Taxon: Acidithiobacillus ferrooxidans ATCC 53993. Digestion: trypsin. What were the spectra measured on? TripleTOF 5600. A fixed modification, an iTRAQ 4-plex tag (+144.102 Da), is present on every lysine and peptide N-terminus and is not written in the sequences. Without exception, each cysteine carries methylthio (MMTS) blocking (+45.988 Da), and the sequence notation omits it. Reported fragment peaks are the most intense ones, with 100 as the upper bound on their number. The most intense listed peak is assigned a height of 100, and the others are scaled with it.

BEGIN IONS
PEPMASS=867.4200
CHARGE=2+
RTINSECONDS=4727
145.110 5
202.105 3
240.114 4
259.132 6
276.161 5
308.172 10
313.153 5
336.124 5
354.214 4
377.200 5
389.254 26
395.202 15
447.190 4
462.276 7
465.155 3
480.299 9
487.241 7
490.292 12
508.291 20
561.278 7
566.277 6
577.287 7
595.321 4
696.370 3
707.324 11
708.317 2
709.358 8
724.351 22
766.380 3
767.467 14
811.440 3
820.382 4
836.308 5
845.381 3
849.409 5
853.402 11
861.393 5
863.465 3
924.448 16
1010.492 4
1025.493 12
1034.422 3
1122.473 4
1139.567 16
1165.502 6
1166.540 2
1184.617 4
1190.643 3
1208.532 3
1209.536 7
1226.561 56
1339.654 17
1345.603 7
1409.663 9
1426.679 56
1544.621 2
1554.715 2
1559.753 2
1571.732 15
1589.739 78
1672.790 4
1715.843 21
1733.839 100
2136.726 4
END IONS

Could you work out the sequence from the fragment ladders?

The precursor's neutral mass is 1732.825 Da, given m/z 867.4200 and charge 2+.

y series, C-terminal end first, starting from the mass of water plus a proton (19.018):
y(n) 389.254: +370.236 = residues left unassigned
y(n) 724.351: +335.097 = residues left unassigned
y(n) 853.402: +129.051 = E
y(n) 924.448: +71.046 = A
y(n) 1025.493: +101.045 = T
y(n) 1226.561: +201.068 = a gap that could be N + S
y(n) 1339.654: +113.093 = L/I
y(n) 1426.679: +87.025 = S
The whole peptide (MH+) lies 307.15 above the last y ion, matching Y with the terminal +144.10

b ladder (N-terminus first), start = proton (1.007):
b1 308.172: +307.165 = Y with the terminal +144.10
b2 395.202: +87.030 = S
b3 508.291: +113.089 = L/I
b4 595.321: +87.030 = S
b5 709.358: +114.037 = N
b(n) 1010.492: +301.134 = residues left unassigned
b(n) 1345.603: +335.111 = residues left unassigned
b(n) 1559.753: +214.150 = a gap that could be L/I + T
Subtracting water and the last b ion from MH+: 156.07 = R

Reading, N- to C-terminus: YSLSNTAE<335.111><214.150>R (unresolved stretches are given as masses). Read L as L or I.

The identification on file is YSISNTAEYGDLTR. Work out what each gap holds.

Gap 335.111 -> YGD (335.112)
Gap 214.150 -> LT (214.132)
Calculated mass 1732.839 Da; observed 1732.825 Da.

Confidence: 99%
Fragment matches:
ion	m/z
y_3	389.254
y_6	724.351
y_7	853.402
y_8	924.448
y_9	1025.493
y_11	1226.561
y_12	1339.654
y_13	1426.679
b_1	308.172
b_2	395.202
b_3	508.291
b_4	595.321
b_5	709.358
b_8	1010.492
b_11	1345.603
b_13	1559.753
y_4-NH3	487.241
y_6-NH3	707.324
y_11-H2O	1208.532
y_11-NH3	1209.536
y_13-NH3	1409.663
b_2-H2O	377.200
a_3	480.299
precursor	1733.839
tag ion	145.110